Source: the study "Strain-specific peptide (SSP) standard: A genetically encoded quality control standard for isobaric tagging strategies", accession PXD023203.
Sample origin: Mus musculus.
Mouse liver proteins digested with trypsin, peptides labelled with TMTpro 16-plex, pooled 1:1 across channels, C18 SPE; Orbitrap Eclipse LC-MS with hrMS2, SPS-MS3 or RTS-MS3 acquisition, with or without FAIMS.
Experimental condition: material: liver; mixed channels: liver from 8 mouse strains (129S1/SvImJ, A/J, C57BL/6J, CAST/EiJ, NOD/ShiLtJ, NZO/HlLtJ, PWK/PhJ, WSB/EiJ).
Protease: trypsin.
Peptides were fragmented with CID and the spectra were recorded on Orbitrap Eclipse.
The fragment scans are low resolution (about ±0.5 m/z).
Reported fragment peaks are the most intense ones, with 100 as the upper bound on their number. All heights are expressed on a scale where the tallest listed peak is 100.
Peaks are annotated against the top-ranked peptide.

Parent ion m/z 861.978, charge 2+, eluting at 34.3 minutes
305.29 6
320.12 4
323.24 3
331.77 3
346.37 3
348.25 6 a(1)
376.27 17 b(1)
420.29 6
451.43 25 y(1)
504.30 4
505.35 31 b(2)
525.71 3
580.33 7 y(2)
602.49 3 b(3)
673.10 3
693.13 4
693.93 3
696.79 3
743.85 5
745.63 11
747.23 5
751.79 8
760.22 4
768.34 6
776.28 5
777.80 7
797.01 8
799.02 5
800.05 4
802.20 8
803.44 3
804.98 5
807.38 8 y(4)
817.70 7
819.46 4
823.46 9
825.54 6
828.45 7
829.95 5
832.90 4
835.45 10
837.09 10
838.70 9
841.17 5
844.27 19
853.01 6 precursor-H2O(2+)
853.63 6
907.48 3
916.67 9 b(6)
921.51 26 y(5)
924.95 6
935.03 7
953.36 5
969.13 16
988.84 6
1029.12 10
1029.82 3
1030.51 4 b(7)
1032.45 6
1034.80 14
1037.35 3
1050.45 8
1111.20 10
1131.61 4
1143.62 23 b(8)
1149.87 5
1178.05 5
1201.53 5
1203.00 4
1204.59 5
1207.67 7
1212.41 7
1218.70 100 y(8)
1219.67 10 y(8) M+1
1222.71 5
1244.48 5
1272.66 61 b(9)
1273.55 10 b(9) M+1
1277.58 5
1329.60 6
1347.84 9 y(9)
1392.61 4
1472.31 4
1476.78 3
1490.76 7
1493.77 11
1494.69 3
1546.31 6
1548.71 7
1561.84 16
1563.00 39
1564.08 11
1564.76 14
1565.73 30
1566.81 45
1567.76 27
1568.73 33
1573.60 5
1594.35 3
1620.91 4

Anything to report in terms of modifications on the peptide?
Affirmative: a TMTpro tag on the N-terminus and a TMTpro tag on K10.

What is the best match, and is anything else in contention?
#1 [TMTpro]-AEPAENNLEK[TMTpro], near certain

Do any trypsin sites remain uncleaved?
It has none.

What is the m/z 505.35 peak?
Peak m/z 505.35 -> b(2): the first 2 residues (AE), charge 1+.

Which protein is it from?
Aquaporin-9 (Aqp9, Q9JJJ3), residues 279 to 288.